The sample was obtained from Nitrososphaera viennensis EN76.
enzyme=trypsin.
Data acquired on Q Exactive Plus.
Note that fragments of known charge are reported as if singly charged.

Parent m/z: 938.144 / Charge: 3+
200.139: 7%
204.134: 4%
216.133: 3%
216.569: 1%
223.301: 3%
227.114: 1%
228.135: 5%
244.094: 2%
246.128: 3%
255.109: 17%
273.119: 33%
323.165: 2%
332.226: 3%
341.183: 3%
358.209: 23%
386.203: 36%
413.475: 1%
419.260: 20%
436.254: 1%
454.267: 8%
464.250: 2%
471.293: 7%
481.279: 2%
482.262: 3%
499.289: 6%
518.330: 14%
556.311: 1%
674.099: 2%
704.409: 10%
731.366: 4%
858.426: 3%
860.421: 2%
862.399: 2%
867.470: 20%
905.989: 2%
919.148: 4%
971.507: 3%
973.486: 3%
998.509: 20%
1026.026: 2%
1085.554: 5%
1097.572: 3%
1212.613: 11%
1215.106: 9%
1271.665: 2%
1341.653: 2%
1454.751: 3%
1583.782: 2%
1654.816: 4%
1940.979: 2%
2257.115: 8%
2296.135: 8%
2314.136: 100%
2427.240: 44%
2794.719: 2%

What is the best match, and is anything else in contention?
GTNLLGSTQGTKAELEDVMYWVSKGK
Certainty: near certain, 99%

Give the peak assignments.
200.139 internal KA, 204.134 y2, 216.133 internal SK, 228.135 internal NL, 255.109 b3-H2O, 273.119 b3, 332.226 y3, 358.209 a4, 386.203 b4, 419.260 y4, 471.293 a5, 481.279 b5-H2O, 482.262 b5-NH3, 499.289 b5, 518.330 y5, 556.311 b6, 704.409 y6, 858.426 b17^2, 867.470 y7, 973.486 b19^2, 998.509 y8, 1026.026 y18-H2O^2, 1085.554 y19^2, 1097.572 y9, 1212.613 y10, 1341.653 y11, 1454.751 y12, 1583.782 y13, 1654.816 y14, 1940.979 y17, 2257.115 y20, 2296.135 y21-H2O, 2314.136 y21, 2427.240 y22

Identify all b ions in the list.
b3, b4, b5, b6, b17 and b19.

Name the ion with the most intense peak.
The identity of the m/z 2314.136 peak is y21: the last 21 residues (GSTQGTKAELEDVMYWVSKGK), charge 1+.